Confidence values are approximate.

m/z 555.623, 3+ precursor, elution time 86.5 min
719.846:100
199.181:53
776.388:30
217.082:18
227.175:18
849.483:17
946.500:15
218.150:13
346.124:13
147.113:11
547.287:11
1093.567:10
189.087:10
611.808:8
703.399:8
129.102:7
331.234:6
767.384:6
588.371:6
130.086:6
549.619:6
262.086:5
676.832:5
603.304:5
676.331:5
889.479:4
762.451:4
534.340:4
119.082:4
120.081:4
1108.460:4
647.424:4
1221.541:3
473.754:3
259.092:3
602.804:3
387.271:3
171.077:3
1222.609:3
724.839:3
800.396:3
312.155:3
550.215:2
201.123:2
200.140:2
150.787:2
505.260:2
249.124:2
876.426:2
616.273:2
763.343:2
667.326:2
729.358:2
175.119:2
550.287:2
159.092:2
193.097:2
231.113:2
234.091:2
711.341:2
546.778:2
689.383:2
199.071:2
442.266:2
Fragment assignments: 147.113 = y_1, 218.150 = y_2, 331.234 = y_3, 588.371 = y_5, 703.399 = y_6, 889.479 = y_7, 946.500 = y_8, 473.754 = y_8²⁺, 1093.567 = y_9, 547.287 = y_9²⁺, 1222.609 = y_10, 611.808 = y_10²⁺, 676.331 = y_11²⁺, 719.846 = y_12²⁺, 227.175 = b_2, 776.388 = b_7, 129.102 = y_1-H2O, 130.086 = y_1-NH3, 200.140 = y_2-H2O, 201.123 = y_2-NH3, 442.266 = y_4-H2O, 602.804 = y_10-H2O²⁺, 667.326 = y_11-H2O²⁺, 767.384 = y_13-H2O²⁺, 199.181 = a_2, 549.619 = precursor-H2O³⁺, 189.087 = internal SE-CO, 199.071 = internal SE-H2O, 217.082 = internal SE, 259.092 = internal EE, 346.124 = internal SEE, 120.081 = imm. F, 159.092 = imm. W, 603.304 = y_10-H2O²⁺+i, 676.832 = y_11²⁺+i
Top candidate: ILSEEFGWDKEIAK
Estimated probability: 99%
Chemical formula: C77H117N17O24; Intensity explained: 82%; Protein match: Elongation factor Tu, chloroplastic (CHLRE_12g516200v5, A8JHX9); Location: 621-634; Observed mass: 1663.847 Da; Residues the ladder does not order: K10-E11

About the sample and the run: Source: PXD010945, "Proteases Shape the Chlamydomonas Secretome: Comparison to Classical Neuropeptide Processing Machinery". Sample source (organism): Chlamydomonas reinhardtii. Sample conditions: material: soluble secretome of mating gametes; extract: SDS-PAGE gel slice, tryptic digest. Protease: trypsin. Note that the instrument was Orbitrap Fusion.